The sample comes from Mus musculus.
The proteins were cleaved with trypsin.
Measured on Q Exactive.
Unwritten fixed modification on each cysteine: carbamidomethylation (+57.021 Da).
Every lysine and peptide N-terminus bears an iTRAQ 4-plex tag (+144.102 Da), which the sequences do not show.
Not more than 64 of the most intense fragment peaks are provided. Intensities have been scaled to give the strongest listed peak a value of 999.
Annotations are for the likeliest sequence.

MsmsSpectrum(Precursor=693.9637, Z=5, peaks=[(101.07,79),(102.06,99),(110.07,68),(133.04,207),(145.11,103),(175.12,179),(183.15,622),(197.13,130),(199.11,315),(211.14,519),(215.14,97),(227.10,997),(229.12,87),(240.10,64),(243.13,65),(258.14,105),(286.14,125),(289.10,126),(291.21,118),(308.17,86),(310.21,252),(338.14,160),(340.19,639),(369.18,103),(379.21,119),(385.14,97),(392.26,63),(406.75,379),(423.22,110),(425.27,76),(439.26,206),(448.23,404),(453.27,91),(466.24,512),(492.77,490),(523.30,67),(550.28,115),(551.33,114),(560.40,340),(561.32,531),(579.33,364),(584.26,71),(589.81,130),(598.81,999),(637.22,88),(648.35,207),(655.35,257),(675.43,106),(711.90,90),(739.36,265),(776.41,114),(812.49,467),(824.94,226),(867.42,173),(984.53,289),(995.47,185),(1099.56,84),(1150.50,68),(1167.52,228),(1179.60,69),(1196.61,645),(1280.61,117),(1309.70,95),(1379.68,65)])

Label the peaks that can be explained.
175.12 y(1)
560.40 y(3)
675.43 y(4)
812.49 y(5)
406.75 y(5)²⁺
984.53 y(7)
492.77 y(7)²⁺
1099.56 y(8)
550.28 y(8)²⁺
1196.61 y(9)
598.81 y(9)²⁺
1309.70 y(10)
655.35 y(10)²⁺
711.90 y(11)²⁺
776.41 y(12)²⁺
824.94 y(13)²⁺
308.17 b(1)
379.21 b(2)
466.24 b(3)
579.33 b(4)
739.36 b(5)
867.42 b(6)
995.47 b(7)
1167.52 b(9)
1280.61 b(10)
1379.68 b(11)
1179.60 y(9)-NH3
589.81 y(9)-H2O²⁺
448.23 b(3)-H2O
561.32 b(4)-H2O
1150.50 b(9)-NH3
551.33 a(4)
183.15 int PI-CO
197.13 int VP
199.11 int EP-CO
211.14 int PI
215.14 int EI-CO
227.10 int EP
229.12 int VE
243.13 int EI
286.14 int N[Deamidated]GI
289.10 int CQ
310.21 int IVP
340.19 int PEI
385.14 int PDGD
439.26 int PIVE
453.27 int PEIL
637.22 int PDGDHD
101.07 imm Q
102.06 imm E
110.07 imm H
133.04 imm C(cam)
145.11 tag ion

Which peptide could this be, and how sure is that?
YASICQQN[Deamidated]GIVPIVEPEILPDGDHDLKR (fairly high, 95%)

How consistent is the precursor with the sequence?
The error is -0.9 ppm relative to the theoretical m/z of 693.9643.

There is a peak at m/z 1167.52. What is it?
The ion b(9) gives the peak at m/z 1167.52; it corresponds to the first 9 residues (YASICQQNG), charge 1+.

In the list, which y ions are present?
y1, y3, y4, y5, y7, y8, y9, y10, y11, y12 and y13.

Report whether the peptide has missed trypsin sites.
Missed after K27; count 1.